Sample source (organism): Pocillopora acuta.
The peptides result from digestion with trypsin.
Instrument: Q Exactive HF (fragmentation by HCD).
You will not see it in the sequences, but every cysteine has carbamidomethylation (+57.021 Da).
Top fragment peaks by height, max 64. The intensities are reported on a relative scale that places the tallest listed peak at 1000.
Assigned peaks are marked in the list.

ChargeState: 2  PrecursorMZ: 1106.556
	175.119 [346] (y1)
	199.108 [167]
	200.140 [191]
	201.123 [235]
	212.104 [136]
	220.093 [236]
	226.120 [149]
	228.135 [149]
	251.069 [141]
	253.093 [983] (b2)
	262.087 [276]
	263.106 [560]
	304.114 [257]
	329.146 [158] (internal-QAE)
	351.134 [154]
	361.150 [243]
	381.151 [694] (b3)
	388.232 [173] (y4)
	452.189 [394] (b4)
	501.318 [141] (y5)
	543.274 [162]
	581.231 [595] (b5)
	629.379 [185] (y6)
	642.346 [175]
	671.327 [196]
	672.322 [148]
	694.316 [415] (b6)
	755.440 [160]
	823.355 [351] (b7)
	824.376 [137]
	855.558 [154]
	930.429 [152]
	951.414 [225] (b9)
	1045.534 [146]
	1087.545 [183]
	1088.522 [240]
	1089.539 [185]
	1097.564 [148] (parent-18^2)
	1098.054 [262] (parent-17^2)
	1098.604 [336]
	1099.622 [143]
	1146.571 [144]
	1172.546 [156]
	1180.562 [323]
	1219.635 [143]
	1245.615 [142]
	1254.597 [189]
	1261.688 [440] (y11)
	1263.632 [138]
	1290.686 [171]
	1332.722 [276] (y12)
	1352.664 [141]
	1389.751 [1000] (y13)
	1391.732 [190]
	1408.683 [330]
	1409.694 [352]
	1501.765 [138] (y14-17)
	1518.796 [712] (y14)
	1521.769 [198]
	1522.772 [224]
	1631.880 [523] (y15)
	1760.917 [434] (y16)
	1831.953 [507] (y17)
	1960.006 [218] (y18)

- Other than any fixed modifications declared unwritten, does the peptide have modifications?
  None.

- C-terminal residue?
  Arginine, i.e. R.

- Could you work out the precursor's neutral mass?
  Neutral mass = 2 × (m/z − 1.00728) = 2211.097 Da.

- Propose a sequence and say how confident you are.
  DHQAELEGAYNELLQLAAAR
Match probability: 99%

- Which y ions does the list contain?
  y1, y4, y5, y6, y11, y12, y13, y14, y15, y16, y17 and y18.

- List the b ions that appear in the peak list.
  b2, b3, b4, b5, b6, b7 and b9.

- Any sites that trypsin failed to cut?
  Missed sites: 0.

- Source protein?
  Spectrin beta chain (pdam_00022327, A0A3M6TEK8, Pocillopora damicornis), residues 646 to 665; number of other genes with the same peptide: 1.